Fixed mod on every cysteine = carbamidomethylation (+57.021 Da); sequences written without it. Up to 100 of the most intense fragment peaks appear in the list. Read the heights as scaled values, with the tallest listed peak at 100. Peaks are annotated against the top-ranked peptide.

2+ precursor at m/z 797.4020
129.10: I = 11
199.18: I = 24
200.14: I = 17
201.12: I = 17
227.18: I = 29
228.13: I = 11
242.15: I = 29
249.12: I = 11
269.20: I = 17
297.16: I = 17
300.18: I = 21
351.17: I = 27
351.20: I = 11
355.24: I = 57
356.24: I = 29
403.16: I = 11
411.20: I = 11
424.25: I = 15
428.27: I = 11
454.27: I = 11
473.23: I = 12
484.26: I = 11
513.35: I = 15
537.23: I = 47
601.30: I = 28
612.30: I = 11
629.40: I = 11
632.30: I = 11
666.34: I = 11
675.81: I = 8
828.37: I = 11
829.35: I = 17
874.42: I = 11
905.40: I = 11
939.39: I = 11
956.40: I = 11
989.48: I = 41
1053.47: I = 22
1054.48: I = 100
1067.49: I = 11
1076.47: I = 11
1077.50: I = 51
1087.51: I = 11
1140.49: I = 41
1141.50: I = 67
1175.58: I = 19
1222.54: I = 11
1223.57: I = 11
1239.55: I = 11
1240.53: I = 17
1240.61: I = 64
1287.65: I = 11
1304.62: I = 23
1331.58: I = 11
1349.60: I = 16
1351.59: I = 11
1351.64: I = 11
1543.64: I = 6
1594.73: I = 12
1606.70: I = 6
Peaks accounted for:
y3	351.17
y5	537.23
y7	828.37
y8	956.40
y9	1053.47
y10	1140.49
y11	1239.55
b3	355.24
y1-18	129.10
y8-17	939.39
y11-17	1222.54
y12-18	1349.60
y12-17^2	675.81
a2	199.18
Candidate sequences:
1. LLQVSPQYQADM[+15.9949]GK (confidence 0.99)
Modified residues: oxidation on M12
Molecular formula: C69H112N18O23S
Precursor error: +1.6 ppm
Matched intensity: 25%
Bond coverage: 7 of 13
Residues the ladder does not order: L1-Q3, Y8-Q9, A10-D11, M12-K14

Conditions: Source species: Cyprinus carpio. Protease for the digest: trypsin. The instrument in this experiment was TripleTOF 5600.